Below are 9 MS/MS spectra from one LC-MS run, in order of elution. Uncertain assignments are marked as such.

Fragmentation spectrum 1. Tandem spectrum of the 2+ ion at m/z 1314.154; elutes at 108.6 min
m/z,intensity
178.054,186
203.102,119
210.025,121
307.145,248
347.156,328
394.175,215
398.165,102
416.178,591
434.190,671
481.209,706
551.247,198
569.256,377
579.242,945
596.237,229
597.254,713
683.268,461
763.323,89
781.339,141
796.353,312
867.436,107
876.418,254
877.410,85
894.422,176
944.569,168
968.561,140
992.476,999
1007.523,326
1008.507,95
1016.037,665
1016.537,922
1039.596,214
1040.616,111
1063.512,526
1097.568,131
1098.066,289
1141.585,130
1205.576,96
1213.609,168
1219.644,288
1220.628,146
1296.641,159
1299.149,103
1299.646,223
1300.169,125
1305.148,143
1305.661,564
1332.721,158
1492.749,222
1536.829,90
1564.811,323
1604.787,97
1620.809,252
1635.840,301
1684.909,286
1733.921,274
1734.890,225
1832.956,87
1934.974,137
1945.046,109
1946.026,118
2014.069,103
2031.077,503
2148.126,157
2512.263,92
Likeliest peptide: none found

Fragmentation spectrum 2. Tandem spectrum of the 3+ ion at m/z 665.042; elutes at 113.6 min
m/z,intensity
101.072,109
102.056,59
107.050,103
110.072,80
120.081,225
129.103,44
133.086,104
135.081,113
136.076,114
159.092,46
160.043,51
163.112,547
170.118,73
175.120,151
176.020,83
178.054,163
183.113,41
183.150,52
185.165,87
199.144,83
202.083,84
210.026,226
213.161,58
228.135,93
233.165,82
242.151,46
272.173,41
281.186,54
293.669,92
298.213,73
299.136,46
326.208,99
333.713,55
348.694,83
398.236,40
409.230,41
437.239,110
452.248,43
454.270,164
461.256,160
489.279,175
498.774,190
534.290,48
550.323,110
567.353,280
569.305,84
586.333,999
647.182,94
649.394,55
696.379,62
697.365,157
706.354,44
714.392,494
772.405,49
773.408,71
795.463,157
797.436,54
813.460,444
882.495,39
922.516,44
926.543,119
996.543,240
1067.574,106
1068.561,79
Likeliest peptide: no reliable match

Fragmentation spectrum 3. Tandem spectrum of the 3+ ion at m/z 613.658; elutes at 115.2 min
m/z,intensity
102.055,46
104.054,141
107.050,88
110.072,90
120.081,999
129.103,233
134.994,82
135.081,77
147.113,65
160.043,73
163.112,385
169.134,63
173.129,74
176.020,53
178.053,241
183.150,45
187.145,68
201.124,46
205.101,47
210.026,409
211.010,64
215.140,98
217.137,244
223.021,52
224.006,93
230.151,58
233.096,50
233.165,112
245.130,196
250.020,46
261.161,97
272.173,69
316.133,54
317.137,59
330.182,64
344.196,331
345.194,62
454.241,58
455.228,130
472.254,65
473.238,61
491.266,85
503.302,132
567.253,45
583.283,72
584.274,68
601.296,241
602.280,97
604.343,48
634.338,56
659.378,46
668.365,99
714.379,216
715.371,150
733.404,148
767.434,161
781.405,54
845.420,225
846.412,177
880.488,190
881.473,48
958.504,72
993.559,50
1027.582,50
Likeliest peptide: FNKPFVFLMIEQN(-nh3)TK
ID confidence: toss-up, 40%
Other possibilities: FNKPFVFLMIEQ(-nh3)NTK - long shot, 30%
The doubt is over which residue is modified.
Fragment annotation for the leading candidate:
mz,ion
147.113,y1
473.238,y4
602.280,y5
715.371,y6
846.412,y7
634.338,b5
733.404,b6
880.488,b7
993.559,b8
129.103,y1-H2O
230.151,y2-H2O
455.228,y4-H2O
584.274,y5-H2O
344.196,int. PFV
491.266,int. PFVF
102.055,imm. E
104.054,imm. M
120.081,imm. F

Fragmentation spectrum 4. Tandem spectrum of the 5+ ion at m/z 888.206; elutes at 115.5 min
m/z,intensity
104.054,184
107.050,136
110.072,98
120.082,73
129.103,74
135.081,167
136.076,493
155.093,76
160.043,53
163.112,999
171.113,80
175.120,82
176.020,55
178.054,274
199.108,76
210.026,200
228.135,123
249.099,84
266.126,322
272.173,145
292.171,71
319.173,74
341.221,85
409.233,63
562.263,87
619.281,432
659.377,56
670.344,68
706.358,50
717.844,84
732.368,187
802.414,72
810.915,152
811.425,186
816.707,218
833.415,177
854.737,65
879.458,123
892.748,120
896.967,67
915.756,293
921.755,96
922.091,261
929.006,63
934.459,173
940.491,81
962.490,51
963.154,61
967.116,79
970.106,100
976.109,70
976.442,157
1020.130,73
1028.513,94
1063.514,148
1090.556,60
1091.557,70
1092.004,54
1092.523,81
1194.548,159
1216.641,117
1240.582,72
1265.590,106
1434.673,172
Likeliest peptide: HQPVPQLQAHSTPHPDDFANDDIDSYMIAMETTIGNEGSR via the M+2 peak
ID confidence: likely, 70%
Other possibilities: HQPVPQLQAHSTPHPDDFAN(deam)DDIDSYMIAMETTIGNEGSR via the M+1 peak - long shot, 10%; HQPVPQ(deam)LQAHSTPHPDDFANDDIDSYMIAMETTIGNEGSR via the M+1 peak - long shot, 5%
Either deamidation, or the instrument picked a heavier isotope.
Fragment annotation for the leading candidate:
mz,ion
175.120,y1
319.173,y3
562.263,y5
619.281,y6
732.368,y7
833.415,y8
934.459,y9
1063.514,y10
1194.548,y11
1265.590,y12
266.126,b2
816.707,b22+++
892.748,b24+++
921.755,b25+++
976.109,b26+++
249.099,b2-NH3
104.054,imm. M
110.072,imm. H
120.082,imm. F
136.076,imm. Y
922.091,b25+++ M+1
976.442,b26+++ M+1

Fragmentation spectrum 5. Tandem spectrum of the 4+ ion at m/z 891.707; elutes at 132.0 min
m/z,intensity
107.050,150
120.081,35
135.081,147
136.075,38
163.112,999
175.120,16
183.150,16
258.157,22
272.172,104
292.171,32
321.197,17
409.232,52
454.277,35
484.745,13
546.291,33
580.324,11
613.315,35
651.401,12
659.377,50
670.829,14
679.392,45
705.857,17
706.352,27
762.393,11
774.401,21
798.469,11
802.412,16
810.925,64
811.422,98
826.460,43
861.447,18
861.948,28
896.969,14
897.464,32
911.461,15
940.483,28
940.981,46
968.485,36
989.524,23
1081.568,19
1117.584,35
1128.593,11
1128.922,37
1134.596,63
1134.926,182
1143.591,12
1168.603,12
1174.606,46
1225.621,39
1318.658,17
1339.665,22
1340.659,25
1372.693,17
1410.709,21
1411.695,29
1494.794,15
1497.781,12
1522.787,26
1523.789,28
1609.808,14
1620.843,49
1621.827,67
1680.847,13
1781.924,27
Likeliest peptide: none found

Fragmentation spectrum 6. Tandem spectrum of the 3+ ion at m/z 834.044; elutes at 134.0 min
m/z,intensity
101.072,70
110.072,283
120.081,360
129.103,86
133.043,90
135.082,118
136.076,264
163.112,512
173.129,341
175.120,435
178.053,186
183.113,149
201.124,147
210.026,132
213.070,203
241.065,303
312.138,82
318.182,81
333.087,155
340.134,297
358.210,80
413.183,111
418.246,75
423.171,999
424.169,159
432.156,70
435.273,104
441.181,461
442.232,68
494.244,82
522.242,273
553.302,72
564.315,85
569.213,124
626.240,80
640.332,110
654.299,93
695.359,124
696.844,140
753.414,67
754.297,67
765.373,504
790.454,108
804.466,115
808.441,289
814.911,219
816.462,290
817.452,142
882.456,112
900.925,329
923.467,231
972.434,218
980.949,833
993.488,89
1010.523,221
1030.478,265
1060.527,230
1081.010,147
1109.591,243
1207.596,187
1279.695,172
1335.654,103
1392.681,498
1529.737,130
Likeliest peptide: unassigned

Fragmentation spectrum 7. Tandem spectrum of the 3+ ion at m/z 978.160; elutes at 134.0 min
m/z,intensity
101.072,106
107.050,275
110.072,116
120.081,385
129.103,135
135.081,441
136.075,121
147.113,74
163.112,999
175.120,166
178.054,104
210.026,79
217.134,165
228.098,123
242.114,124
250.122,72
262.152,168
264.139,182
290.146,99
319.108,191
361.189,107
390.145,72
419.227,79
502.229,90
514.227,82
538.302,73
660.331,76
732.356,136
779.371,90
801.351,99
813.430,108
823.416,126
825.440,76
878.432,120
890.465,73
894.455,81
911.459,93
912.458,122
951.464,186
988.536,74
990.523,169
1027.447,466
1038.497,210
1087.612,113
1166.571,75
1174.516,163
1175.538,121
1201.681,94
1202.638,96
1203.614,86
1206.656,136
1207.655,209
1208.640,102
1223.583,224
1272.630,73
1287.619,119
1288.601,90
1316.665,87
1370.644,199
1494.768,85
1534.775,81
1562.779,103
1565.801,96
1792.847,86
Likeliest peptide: KEVLSGFQVVLEDTVLFPEGGGQPDDR via the M+1 peak
ID confidence: likely, 70%
Other possibilities: KEVLSGFQ(deam)VVLEDTVLFPEGGGQPDDR - long shot, 20%
Either deamidation, or the instrument picked a heavier isotope.
Fragment annotation for the leading candidate:
mz,ion
175.120,y1
290.146,y2
502.229,y4
801.351,y8
1027.447,y10
514.227,y10++
1174.516,y11
1087.612,b10
101.072,imm. Q
120.081,imm. F

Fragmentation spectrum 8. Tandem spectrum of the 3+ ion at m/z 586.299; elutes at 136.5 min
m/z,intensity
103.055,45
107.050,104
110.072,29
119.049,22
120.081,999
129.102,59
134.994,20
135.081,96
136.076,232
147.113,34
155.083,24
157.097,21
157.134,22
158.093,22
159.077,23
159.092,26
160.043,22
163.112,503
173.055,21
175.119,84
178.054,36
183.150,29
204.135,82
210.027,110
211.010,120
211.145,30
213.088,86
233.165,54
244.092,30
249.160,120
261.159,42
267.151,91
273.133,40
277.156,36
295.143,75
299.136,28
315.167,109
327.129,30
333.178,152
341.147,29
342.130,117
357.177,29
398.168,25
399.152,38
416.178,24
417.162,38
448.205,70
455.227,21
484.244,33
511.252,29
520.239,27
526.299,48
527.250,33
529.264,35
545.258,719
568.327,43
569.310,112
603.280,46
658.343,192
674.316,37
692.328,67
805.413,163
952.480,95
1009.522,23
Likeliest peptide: YLGN(deam)ATAIFFLPDEGK
ID confidence: very likely, 95%
Molecular formula: C83H121N17O25
Matched intensity: 68%
Stretches of unproven order: Y1-L2, G3-A5, T6-A7
Fragment annotation:
mz,ion
147.113,y1
204.135,y2
333.178,y3
448.205,y4
545.258,y5
273.133,y5++
658.343,y6
277.156,b2
520.239,b5
692.328,b7
805.413,b8
952.480,b9
129.102,y1-H2O
315.167,y3-H2O
527.250,y5-H2O
603.280,b6-H2O
674.316,b7-H2O
249.160,a2
173.055,int. GN(deam)
183.150,int. LP-CO
211.145,int. LP
213.088,int. PD
233.165,int. IF-CO
244.092,int. GN(deam)A
261.159,int. IF
267.151,int. FF-CO
295.143,int. FF
342.130,int. PDE
357.177,int. LGN(deam)A
399.152,int. PDEG
120.081,imm. F
136.076,imm. Y

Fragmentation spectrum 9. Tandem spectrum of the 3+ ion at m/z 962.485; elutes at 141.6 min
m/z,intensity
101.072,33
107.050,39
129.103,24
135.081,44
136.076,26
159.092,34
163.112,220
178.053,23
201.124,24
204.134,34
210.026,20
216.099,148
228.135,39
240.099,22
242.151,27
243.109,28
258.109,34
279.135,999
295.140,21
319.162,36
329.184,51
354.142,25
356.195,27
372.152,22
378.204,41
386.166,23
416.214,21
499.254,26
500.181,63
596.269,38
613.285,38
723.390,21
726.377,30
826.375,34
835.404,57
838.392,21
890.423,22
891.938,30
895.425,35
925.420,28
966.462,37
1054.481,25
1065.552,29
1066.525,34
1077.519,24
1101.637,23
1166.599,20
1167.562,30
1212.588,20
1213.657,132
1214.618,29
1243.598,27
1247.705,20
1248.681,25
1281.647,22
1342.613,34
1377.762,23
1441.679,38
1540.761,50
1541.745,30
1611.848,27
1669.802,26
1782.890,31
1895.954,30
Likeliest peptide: TNLSTVSDC(cam)VHQVVELLQEQNIVPY
ID confidence: very likely, 90%
Molecular formula: C125H201N33O43S
Matched intensity: 58%
Stretches of unproven order: T1-N2, T5-Q12, Q18-I22, P24-Y25
Fragment annotation:
mz,ion
279.135,y2
378.204,y3
216.099,b2
329.184,b3
416.214,b4
1342.613,b12
1441.679,b13
1540.761,b14
1669.802,b15
835.404,b15++
1782.890,b16
891.938,b16++
1895.954,b17
499.254,b5-H2O
201.124,int. LS
228.135,int. NL
240.099,int. QE-H2O
242.151,int. LQ
243.109,int. QN
258.109,int. QE
354.142,int. EQN-H2O
356.195,int. QNI
372.152,int. EQN
386.166,int. QEQ
101.072,imm. Q
136.076,imm. Y

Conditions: The sample material stems from Homo sapiens. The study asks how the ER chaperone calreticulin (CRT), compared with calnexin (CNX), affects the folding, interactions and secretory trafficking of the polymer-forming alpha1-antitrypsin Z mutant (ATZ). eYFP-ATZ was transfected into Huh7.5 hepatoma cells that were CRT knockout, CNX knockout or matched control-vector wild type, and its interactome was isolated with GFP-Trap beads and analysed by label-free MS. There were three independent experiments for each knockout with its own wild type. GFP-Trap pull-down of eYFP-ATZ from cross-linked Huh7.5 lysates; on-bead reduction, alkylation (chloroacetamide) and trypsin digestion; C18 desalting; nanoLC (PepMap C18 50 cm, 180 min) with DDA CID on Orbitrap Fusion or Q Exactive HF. Cleaved with trypsin. Fragmentation used: HCD.